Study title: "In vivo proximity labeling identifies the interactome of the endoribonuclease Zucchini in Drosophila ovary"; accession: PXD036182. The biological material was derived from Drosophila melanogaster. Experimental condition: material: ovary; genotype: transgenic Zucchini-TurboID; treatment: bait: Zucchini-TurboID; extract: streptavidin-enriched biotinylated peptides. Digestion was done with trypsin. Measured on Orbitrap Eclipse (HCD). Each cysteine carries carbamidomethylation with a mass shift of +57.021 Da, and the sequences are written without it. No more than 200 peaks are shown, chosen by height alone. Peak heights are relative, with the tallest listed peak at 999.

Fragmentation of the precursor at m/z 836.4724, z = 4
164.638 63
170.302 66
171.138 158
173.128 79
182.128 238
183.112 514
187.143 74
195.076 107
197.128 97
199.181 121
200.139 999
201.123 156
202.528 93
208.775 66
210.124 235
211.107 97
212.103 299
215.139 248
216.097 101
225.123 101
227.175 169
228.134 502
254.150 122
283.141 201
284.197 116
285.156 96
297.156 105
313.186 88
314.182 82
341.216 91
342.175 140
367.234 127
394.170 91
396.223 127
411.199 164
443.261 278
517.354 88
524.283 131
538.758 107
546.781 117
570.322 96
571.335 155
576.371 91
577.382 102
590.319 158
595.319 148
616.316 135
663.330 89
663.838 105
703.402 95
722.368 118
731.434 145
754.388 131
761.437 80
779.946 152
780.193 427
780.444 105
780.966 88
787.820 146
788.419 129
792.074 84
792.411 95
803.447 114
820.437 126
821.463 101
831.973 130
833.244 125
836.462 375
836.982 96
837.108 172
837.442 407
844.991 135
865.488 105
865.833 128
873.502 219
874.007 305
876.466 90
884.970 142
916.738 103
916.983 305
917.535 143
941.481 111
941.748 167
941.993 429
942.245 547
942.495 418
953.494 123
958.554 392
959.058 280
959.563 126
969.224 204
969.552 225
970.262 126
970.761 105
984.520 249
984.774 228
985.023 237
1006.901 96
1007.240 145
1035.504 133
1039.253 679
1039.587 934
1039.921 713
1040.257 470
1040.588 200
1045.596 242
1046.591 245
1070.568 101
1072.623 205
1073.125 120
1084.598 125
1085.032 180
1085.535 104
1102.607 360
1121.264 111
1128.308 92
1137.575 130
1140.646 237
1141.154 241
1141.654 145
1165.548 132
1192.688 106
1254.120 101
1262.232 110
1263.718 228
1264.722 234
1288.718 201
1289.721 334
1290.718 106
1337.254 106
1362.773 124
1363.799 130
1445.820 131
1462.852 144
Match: QVPNAQLALQHNLGLGGAVVVALYRLGFPGAAK (90%)
Modified residues: none; Error: -3.6 ppm; Taxon: Drosophila melanogaster
Peak identities: 200.139 a2+, 201.123 y2-NH3+, 210.124 b2-H2O+, 211.107 b2-NH3+, 228.134 b2+, 283.141 PNA internal, 284.197 LGL internal, 285.156 NLG internal, 297.156 PGAA internal, 313.186 AQL internal, 341.216 LGLG internal, 411.199 PNAQ internal, 443.261 y5+, 524.283 PNAQL internal, 590.319 y6+, 595.319 PNAQLA internal, 731.434 y14++, 780.966 y15++, 803.447 y24+++, 831.973 prec-H2O++++, 844.991 y17++, 873.502 y18++, 874.007 y18++ iso1, 958.554 y20++, 959.058 y20++ iso1, 959.563 y20++ iso2, 1006.901 y30+++, 1007.240 y30+++ iso1, 1039.253 y31+++, 1039.587 y31+++ iso1, 1039.921 y31+++ iso2, 1040.257 y31+++ iso3, 1140.646 y23++, 1141.154 y23++ iso1, 1141.654 y23++ iso2, 1192.688 y11+, 1263.718 y12+, 1264.722 y12+ iso1, 1362.773 y13+